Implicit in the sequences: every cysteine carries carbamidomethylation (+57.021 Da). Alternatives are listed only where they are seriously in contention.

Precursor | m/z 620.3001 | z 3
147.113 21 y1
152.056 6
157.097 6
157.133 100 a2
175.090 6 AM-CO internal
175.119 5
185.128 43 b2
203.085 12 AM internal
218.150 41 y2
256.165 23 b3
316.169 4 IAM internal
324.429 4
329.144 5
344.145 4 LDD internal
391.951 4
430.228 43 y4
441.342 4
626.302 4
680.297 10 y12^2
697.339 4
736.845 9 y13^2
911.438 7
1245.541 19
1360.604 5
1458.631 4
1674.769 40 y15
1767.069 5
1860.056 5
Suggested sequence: AIAMLDDLEADRDPDAK, probability 90%
Mods: none; Elemental formula: C77H127N21O30S; Calculated monoisotopic mass: 1857.8778 Da; Mass error: +0.3 ppm; Cleavages seen: 7 of 16; Protein: U2 snRNP-associated SURP motif-containing protein (sap-140, Q95YF1); Protein positions: 823-839; Order not fixed by the main ion series: A1-I2, D6-D13, P14-D15

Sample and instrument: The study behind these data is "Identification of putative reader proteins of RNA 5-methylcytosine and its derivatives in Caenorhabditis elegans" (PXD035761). The sample originates from Caenorhabditis elegans. Whole-worm lysate pulldown with biotinylated modified RNA baits; TCEP reduction, iodoacetamide alkylation, Lys-C/trypsin digestion, C18 desalting; nano RP-LC (50 cm EASY-Spray C18, 4 h gradient) on Q Exactive, DDA top-15 HCD; MaxQuant, iBAQ. Conditions of this sample: material: whole worm lysate, RNA bait pulldown; time: gravid adult; medium: NGM plates with E. coli HB101. Proteins were proteolysed with trypsin. MS instrument: Q Exactive. Charge deconvolution was applied to those fragments whose charge was readable.